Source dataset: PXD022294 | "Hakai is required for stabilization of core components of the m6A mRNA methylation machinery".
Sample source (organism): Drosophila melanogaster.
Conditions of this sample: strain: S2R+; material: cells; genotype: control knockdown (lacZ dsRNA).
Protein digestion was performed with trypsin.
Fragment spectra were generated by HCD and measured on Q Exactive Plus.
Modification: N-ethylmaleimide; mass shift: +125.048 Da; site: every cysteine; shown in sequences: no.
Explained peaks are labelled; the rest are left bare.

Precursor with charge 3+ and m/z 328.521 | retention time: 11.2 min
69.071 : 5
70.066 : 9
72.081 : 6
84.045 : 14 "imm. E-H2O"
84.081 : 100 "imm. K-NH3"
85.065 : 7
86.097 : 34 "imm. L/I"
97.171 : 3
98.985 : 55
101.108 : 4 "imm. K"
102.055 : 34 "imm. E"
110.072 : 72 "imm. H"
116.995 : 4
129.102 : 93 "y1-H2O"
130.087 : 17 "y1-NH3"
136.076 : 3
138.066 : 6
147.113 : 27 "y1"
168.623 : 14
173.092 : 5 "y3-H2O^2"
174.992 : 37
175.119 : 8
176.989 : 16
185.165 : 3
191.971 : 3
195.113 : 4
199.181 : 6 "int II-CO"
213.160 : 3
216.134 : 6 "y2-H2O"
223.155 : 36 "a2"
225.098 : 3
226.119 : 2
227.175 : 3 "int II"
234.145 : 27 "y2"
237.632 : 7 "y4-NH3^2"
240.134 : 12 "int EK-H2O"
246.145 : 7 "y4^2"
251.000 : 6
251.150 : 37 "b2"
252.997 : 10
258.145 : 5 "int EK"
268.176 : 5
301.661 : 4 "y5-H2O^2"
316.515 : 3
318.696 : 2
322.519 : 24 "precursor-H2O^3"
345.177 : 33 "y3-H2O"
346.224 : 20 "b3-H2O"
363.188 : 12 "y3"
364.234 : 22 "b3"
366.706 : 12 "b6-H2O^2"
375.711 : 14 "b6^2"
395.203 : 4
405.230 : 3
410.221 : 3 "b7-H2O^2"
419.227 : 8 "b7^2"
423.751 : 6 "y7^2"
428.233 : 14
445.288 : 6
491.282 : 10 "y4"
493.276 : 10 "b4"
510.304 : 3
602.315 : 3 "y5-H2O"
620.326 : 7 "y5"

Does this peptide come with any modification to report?
Nope.

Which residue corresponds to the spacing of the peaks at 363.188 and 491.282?
Difference 128.094, in line with lysine (K) (residue mass 128.095).

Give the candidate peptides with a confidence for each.
HIIEKESK
Assignment confidence: 0.99